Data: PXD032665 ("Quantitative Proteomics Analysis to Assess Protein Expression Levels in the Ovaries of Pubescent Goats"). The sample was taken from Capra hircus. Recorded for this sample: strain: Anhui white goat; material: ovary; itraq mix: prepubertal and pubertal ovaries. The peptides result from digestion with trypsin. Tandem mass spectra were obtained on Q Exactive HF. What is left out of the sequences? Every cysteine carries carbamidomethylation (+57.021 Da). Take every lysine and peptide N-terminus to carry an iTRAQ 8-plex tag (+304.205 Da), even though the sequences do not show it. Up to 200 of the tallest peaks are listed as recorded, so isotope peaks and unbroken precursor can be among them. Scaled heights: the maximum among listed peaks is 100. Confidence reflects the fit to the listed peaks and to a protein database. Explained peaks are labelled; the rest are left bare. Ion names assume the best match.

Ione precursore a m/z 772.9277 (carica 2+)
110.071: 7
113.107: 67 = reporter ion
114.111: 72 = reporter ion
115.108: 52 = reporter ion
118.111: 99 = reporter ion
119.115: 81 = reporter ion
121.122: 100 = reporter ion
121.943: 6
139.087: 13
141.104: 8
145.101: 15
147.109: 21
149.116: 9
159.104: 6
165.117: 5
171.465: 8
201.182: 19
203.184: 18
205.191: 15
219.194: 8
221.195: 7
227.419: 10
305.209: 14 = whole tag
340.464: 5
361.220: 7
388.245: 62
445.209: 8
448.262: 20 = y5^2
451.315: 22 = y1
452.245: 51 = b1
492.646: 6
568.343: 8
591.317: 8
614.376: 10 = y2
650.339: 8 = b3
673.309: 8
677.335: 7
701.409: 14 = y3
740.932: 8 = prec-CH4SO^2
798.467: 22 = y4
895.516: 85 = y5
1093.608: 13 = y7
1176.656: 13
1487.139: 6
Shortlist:
1) M(ox)PTPPSYK, 99%
Modifications: oxidation on M1
Elemental formula: C56[13C]14H113N15[15N]2O19S
Precursor error: -7.8 ppm
Intensity explained: 70%
Bonds covered: 6 of 7
Source protein: Transketolase (TKT, A0A8C2SJN3)
Order taken from the database: P2-T3